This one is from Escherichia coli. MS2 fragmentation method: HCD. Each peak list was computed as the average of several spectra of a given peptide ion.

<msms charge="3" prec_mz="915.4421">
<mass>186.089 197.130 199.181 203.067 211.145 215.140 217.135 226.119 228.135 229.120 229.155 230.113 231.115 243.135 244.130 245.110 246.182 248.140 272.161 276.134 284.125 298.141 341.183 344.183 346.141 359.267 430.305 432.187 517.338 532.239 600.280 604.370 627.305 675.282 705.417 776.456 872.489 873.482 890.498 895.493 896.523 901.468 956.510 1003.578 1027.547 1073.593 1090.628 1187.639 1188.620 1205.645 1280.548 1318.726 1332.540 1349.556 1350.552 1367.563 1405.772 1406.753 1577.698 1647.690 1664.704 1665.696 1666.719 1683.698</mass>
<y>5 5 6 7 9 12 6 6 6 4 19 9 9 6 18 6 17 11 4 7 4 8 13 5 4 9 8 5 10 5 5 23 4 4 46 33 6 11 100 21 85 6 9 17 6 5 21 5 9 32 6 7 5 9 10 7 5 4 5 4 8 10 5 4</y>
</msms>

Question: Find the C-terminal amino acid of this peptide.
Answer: K, lysine.

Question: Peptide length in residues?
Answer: 26 amino acid residues.

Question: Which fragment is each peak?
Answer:
246.182 → y2 +VK
359.267 → y3 +I
430.305 → y4 +A
517.338 → y5 +S
604.370 → y6 +S
705.417 → y7 +T
776.456 → y8 +A
890.498 → y9 +N
1003.578 → y10 +I
1205.645 → y12 +DS
1318.726 → y13 +L
1405.772 → y14 +S
276.134 → b2 +QF
229.155 → y2-NH3
872.489 → y9-H2O
1073.593 → y11-NH3
1187.639 → y12-H2O
1188.620 → y12-NH3
346.141 → b3-NH3
432.187 → b4-H2O
248.140 → a2
186.089 → internal-NA
203.067 → internal-DS
215.140 → internal-IE-CO
228.135 → internal-IN
229.120 → internal-LD
243.135 → internal-IE
272.161 → internal-SAI
1406.753 → y14 13C

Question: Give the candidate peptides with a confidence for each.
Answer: QFSSC(cam)VLIECGDSLDSINATSSAIVK 98%

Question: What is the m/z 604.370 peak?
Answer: The peak at m/z 604.370 is assigned to y6, which represents the last 6 residues (SSAIVK), charge 1+.

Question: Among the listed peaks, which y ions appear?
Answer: y2, y3, y4, y5, y6, y7, y8, y9, y10, y12, y13 and y14.